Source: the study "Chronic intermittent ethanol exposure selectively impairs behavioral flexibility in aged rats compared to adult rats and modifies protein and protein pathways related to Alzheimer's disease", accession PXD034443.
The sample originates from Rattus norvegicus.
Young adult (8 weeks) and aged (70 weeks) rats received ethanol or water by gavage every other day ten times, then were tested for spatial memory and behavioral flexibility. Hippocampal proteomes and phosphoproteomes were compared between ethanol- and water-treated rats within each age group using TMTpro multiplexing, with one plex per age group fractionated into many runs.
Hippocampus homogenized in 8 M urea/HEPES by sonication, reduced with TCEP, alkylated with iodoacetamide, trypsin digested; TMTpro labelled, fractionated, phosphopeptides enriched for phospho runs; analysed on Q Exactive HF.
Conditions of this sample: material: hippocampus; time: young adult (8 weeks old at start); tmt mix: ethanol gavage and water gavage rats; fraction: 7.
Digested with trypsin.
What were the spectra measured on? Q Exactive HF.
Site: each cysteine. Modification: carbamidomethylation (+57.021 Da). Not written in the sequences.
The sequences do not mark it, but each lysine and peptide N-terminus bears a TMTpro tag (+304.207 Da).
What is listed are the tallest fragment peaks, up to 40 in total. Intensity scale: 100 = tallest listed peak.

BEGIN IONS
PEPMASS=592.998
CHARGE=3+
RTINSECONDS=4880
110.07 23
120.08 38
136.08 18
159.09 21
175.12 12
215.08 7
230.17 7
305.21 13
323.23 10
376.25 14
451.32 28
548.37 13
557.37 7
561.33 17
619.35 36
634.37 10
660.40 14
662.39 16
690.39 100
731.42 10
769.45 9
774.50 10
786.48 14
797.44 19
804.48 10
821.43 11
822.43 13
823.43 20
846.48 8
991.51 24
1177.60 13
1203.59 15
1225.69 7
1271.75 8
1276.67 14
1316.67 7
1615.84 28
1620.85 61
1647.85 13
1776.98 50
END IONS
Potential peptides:
1. RLPDMEMVINVR	0.99
PTMs: only the fixed ones; Chemical formula: C70[13C]7H134N20[15N]2O21S2; Monoisotopic mass: 1775.9711 Da; Bonds covered: 7 of 11; From protein: Protein O-glucosyltransferase 1 (Poglut1, G3V9D0); Location: 121-132; Taxon: Rattus norvegicus; Measured neutral mass: 1775.972 Da
Assignments: 1776.98 is precursor, 991.51 is y8, 1203.59 is y10, 1276.67 is b8, 786.48 is b4, 1177.60 is b7, 305.21 is tag ion, 175.12 is y1, 731.42 is y6, 769.45 is b4-NH3, 557.37 is b2-NH3, 1316.67 is y11